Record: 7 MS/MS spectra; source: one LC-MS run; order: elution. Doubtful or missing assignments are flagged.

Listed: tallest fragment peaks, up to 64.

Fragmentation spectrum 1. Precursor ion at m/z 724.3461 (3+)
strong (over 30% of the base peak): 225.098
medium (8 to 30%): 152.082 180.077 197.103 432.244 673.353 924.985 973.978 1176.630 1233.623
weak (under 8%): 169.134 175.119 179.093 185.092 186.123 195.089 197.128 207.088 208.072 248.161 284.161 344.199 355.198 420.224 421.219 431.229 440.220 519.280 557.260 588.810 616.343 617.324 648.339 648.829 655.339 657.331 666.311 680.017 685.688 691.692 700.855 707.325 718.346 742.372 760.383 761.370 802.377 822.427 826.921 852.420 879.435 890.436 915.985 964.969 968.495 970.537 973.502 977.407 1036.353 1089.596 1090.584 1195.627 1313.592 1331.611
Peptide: HSPVFSGKPEKHS[+79.9663]PGSPSTK
Estimated probability: 95%
Chemical formula: C92H144N27O32P
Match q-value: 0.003
From protein: Ankyrin-2 (Ank2, Q8C8R3)
Position in protein: 1827-1846
Annotated peaks: b2 (225.098) | y7 (673.353) | y18-H3PO4²⁺ (924.985) | y4 (432.244) | y18²⁺ (973.978) | a2 (197.103) | y12-H3PO4 (1233.623) | b11-H2O (1176.630) | internal PVFSGK (616.343) | internal PV (197.128) | internal PV-CO (169.134) | y19-H3PO4²⁺ (968.495) | y9-H3PO4 (879.435) | y7-H2O (655.339) | p-H2O³⁺ (718.346) | p-H3PO4³⁺ (691.692) | y8-H3PO4 (742.372) | y12 (1331.611) | b11-H2O²⁺ (588.810) | y12²⁺ (666.311) | y2 (248.161) | b12-H2O²⁺ (657.331) | b8-H2O (822.427) | internal SPVF (431.229) | y12-H3PO4²⁺ (617.324) | internal FSGK (420.224) | y9 (977.407) | b4 (421.219) | internal SP (185.092) | y5 (519.280) | internal PVF (344.199) | internal GK (186.123) | b2-H2O (207.088) | y9-H3PO4²⁺ (440.220) | y16-H3PO4²⁺ (826.921) | y18-H2O²⁺ (964.969) | internal KPE (355.198) | b13-H3PO4²⁺ (700.855) | y12-H2O (1313.592) | internal SPV (284.161) | y15²⁺ (802.377)

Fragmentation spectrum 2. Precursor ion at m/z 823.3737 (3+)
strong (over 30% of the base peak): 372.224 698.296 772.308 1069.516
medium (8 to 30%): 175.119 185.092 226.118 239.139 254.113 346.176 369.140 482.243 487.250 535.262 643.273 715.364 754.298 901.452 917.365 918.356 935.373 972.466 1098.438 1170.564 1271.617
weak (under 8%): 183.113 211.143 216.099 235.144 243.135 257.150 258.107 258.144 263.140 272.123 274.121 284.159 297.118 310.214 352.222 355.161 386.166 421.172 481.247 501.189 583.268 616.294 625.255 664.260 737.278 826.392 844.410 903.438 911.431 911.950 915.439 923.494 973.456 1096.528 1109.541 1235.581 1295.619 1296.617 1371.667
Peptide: [+42.0106]-TQDQQEYYVTTPGAEVEDPQK
Estimated probability: 90%
Chemical formula: C106H158N26O42
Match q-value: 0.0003
From protein: Ankyrin-2 (Ank2, Q8C8R3)
Position in protein: 3708-3728
Annotated peaks: y10 (1069.516) | y3 (372.224) | b6 (772.308) | b7 (935.373) | b6-H2O (754.298) | internal PQ (226.118) | y10²⁺ (535.262) | y12 (1271.617) | b2-H2O (254.113) | y9 (972.466) | y4 (487.250) | b7-H2O (917.365) | y11 (1170.564) | b7-NH3 (918.356) | b5 (643.273) | b8 (1098.438) | y6 (715.364) | b3-H2O (369.140) | internal PGAE (355.161) | y5 (616.294) | internal QE (258.107) | internal YV (263.140) | b5-H2O (625.255) | internal QQE (386.166) | y8 (915.439) | internal QEY (421.172) | y7-H2O (826.392) | y7 (844.410) | internal PGAEVE (583.268) | b2 (272.123) | internal YV-CO (235.144) | y2-NH3 (258.144)

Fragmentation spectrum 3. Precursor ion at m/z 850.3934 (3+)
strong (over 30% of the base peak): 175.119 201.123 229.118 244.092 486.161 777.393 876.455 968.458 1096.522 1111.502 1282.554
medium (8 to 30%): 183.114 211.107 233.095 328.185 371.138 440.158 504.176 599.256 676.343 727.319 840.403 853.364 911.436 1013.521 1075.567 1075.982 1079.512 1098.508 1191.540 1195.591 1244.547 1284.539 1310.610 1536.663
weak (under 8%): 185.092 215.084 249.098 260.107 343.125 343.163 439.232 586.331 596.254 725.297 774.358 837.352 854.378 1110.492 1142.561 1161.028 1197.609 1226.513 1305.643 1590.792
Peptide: EVVAGSHELGQDYEHVTMLQER + a sodium ion in place of a proton (+21.982 Da) (site open)
Estimated probability: 40%
Annotated peaks: y6 (777.393) | a2 (201.123) | b2 (229.118) | y7 (876.455) | y1 (175.119) | y19²⁺ (1111.502) | b14 (1536.663) | b3 (328.185) | y5 (676.343) | b12 (1244.547) | y18²⁺ (1075.982) | y8 (1013.521) | b2-H2O (211.107) | b15²⁺ (837.352) | y9 (1142.561) | y20²⁺ (1161.028) | y10 (1305.643) | y20³⁺ (774.358)

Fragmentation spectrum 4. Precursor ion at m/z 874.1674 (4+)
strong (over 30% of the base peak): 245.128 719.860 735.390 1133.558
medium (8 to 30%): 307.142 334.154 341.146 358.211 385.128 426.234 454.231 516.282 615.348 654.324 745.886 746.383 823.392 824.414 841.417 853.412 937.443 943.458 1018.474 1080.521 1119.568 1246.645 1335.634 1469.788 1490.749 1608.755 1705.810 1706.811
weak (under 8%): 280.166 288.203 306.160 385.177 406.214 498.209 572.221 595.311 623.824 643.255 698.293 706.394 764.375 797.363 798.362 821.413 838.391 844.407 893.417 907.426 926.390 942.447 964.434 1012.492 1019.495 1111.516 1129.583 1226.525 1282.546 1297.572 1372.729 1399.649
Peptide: SHC[+57.0215]IAEVEKD[-18.0106]AIPENLPPLTADFAEDKDVC[+57.0215]K
Estimated probability: 50%
Alternatives: SHC[+57.0215]IAEVE[-18.0106]KDAIPENLPPLTADFAEDKDVC[+57.0215]K [20%]; SHC[+57.0215]IAEVEKDAIPE[-18.0106]NLPPLTADFAEDKDVC[+57.0215]K [10%]
Positional isomers that this scan does not fully resolve.
From protein: Albumin (ALB, P02769)
Position in protein: 310-340
Annotated peaks under the best match: y15²⁺ (853.412) | y15 M+1 (1706.811) | y15 (1705.810) | b3 (385.128) | b17²⁺ (943.458) | y2 (307.142) | y14 (1608.755) | b12 (1335.634) | y9 (1111.516) | y6 (764.375) | b4 (498.209) | y15-H2O²⁺ (844.407) | b15²⁺ (838.391) | b6 (698.293) | y11 (1297.572) | y3 (406.214) | b7 (797.363) | b8 (926.390) | y8 (964.434) | y7 (893.417) | y10 (1226.525)

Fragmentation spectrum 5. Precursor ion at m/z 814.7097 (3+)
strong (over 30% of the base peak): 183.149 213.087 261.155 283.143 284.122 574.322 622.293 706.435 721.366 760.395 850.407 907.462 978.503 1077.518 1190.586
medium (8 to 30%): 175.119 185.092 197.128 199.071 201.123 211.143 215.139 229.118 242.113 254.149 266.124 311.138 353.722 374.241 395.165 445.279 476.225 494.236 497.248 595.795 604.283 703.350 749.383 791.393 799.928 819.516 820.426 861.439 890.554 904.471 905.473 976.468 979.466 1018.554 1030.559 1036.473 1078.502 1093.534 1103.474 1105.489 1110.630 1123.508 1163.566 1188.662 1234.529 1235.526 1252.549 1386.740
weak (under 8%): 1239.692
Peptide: [+42.0106]-SQHVQVEEGSEPDAFWEALGGK
Estimated probability: 70%
Annotated peaks: y11 (1190.586) | y7 (760.395) | b6 (721.366) | b5 (622.293) | internal PD (213.087) | y3 (261.155) | b7 (850.407) | y6 (574.322) | y8 (907.462) | y9 (978.503) | b10-H2O (1105.489) | b8 (979.466) | y5 (445.279) | b3 (395.165) | y10 (1093.534) | b11 (1252.549) | b4 (494.236) | internal PD-CO (185.092) | internal QH (266.124) | y11²⁺ (595.795) | b6-H2O (703.350) | b4-H2O (476.225) | b9 (1036.473) | b10 (1123.508) | b5-H2O (604.283) | internal VE (229.118) | internal VE-CO (201.123) | y4 (374.241) | b11-NH3 (1235.526) | b11-H2O (1234.529)

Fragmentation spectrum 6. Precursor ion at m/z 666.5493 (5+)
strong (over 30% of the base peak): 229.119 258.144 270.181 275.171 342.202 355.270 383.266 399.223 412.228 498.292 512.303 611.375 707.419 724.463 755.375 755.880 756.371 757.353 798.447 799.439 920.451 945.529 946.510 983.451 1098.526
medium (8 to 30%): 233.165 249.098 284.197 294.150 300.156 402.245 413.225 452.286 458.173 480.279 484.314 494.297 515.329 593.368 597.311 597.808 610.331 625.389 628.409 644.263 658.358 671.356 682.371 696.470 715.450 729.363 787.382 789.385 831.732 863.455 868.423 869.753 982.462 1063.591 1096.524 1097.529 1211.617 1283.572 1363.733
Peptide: LVGILDILDEENRLPQPSDQ[+0.9840]HFTSVVHQK
Estimated probability: 55%
Alternatives: LVGILDILDEENRLPQ[+0.9840]PSDQHFTSVVHQK [25%]
Positional isomers that this scan does not fully resolve.
Annotated peaks under the best match: b6 (611.375) | b7 (724.463) | b3 (270.181) | a4 (355.270) | internal GILD (399.223) | internal ILD (342.202) | b4 (383.266) | y2-NH3 (258.144) | y2 (275.171) | y3 (412.228) | y7 (798.447) | y10-H2O²⁺ M+1 (597.808) | internal GIL (284.197) | y10-H2O²⁺ (597.311) | b6-H2O (593.368) | y15²⁺ (868.423) | y10 (1211.617) | a7 (696.470)

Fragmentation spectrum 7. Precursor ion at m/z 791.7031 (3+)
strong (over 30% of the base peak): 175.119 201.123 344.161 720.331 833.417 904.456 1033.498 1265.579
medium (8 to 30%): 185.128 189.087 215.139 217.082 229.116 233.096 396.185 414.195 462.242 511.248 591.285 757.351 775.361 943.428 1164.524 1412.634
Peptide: [+42.0106]-VASNPYTWFTMEALEETWR
Estimated probability: 85%
Chemical formula: C109H153N25O33S
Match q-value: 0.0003
From protein: Spectrin alpha chain, non-erythrocytic 1 (Sptan1, P16546)
Position in protein: 2162-2180
Annotated peaks: y6 (833.417) | y5 (720.331) | y8 (1033.498) | y7 (904.456) | y10 (1265.579) | y1 (175.119) | y3 (462.242) | y9 (1164.524) | y11 (1412.634) | y4 (591.285) | b4-H2O (396.185) | b8-H2O (943.428) | b7 (775.361) | internal TM (233.096) | b4 (414.195) | b5 (511.248) | a2 (185.128) | b7-H2O (757.351)

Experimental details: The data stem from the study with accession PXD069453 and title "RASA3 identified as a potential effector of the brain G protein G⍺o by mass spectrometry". The sample material stems from Mus musculus. Protease: trypsin. For these measurements the instrument was Q Exactive Plus.